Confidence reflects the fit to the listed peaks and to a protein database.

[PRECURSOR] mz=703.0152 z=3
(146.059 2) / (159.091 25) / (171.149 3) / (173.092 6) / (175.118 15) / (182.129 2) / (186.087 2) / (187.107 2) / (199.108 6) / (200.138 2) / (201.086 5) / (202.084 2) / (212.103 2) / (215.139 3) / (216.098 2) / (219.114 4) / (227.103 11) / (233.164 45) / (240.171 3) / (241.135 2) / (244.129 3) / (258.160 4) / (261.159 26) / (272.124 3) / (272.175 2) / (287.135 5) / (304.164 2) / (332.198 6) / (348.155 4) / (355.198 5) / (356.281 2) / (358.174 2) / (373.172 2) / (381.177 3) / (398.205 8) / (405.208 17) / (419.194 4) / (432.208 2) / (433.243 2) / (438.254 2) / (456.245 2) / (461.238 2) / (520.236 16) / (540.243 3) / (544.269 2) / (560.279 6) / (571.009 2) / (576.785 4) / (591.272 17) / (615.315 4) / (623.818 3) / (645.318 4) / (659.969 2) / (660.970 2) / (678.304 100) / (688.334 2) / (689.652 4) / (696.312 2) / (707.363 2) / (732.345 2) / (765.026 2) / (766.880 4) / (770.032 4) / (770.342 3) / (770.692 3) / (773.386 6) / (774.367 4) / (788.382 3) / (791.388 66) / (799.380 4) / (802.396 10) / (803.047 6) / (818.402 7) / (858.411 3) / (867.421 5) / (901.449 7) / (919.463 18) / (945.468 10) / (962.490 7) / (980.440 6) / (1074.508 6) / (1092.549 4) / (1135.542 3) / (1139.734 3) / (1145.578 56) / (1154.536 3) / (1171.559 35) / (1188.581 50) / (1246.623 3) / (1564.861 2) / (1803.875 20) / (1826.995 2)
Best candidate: IFAEATGQTPEK[Carbamyl]ISADTER [fairly confident, 90%]
Error: +0.4 ppm
Backbone bonds with an ion: 14 of 18
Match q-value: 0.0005
Taxon: Pseudomonas aeruginosa
Assigned peaks:
ion	m/z
y1+	175.118
y2+	304.164
y3+	405.208
y4+	520.236
y5+	591.272
y6+	678.304
y7+	791.388
y8+	962.490
y10+	1188.581
y11++	645.318
y14++	788.382
b2+	261.159
b3+	332.198
b4+	461.238
b8+	818.402
b17+	1803.875
y2-NH3+	287.135
y7-H2O+	773.386
y7-NH3+	774.367
y8-NH3+	945.468
y9-NH3+	1074.508
y10-NH3+	1171.559
b6-H2O+	615.315
b9-H2O+	901.449
a2+	233.164
a4+	433.243
internal AT	173.092
internal GQ	186.087
internal TP	199.108
internal AE	201.086
internal FA	219.114
internal PE	227.103
internal AEA	272.124
internal FAE	348.155
internal ATGQ	358.174
internal AEAT	373.172
internal PEK[Carbamyl]	398.205
internal FAEA	419.194

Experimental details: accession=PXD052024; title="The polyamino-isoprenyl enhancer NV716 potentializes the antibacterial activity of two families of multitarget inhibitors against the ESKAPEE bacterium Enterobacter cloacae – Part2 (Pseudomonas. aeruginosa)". Sampled organism(s): Pseudomonas aeruginosa BWHPSA046. Lysate (1 mg/mL) incubated with CyC32yne 200 µM or DMSO overnight; click reaction with desthiobiotin-PEG3-azide; acetone precipitation; streptavidin enrichment; in-gel trypsin digestion; nanoLC-MS/MS on Q Exactive Plus (HCD). Recorded for this sample: strain: PAO1; material: total cell lysate; extract: streptavidin enrichment of desthiobiotin-clicked proteins. Proteolysis was carried out with trypsin. The experiment used Q Exactive Plus as its mass spectrometer. Fragment m/z values are singly charged equivalents where a charge could be assigned, and as recorded otherwise.